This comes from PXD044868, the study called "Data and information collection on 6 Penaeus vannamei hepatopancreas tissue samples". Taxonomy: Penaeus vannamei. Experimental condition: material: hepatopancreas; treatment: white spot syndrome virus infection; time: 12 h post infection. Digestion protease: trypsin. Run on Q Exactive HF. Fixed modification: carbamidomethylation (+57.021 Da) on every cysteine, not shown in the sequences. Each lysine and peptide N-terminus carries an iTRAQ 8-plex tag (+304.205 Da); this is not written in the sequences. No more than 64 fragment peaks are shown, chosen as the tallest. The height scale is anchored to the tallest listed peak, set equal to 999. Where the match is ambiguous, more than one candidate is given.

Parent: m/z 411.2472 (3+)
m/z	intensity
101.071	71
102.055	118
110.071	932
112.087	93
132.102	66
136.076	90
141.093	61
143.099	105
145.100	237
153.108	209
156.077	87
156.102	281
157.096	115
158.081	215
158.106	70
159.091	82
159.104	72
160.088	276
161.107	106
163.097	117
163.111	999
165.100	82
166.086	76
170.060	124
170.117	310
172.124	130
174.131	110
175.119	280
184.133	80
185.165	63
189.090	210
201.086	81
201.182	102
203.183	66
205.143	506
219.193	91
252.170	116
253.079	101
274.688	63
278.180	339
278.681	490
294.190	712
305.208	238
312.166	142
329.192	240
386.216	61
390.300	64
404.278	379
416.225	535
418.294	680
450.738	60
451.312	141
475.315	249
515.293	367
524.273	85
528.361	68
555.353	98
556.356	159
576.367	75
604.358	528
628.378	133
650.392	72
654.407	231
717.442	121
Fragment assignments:
* 102.055 = imm. E
* 112.087 = imm. R-NH3
* 165.100 = y3 2+
* 175.119 = y1
* 312.166 = y3-NH3
* 329.192 = y3
* 404.278 = b1
* 416.225 = y4
* 475.315 = b2
* 515.293 = y5
* 576.367 = a3
* 604.358 = b3
* 628.378 = y6
* 717.442 = b4
Likeliest peptide: VAELVSPGR [very high]
Elemental formula: C47[13C]7H94N15[15N]O16
Error: -3.3 ppm
Share of listed intensity explained: 25%
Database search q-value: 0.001
Species: Penaeus vannamei
Order taken from the database: P7-G8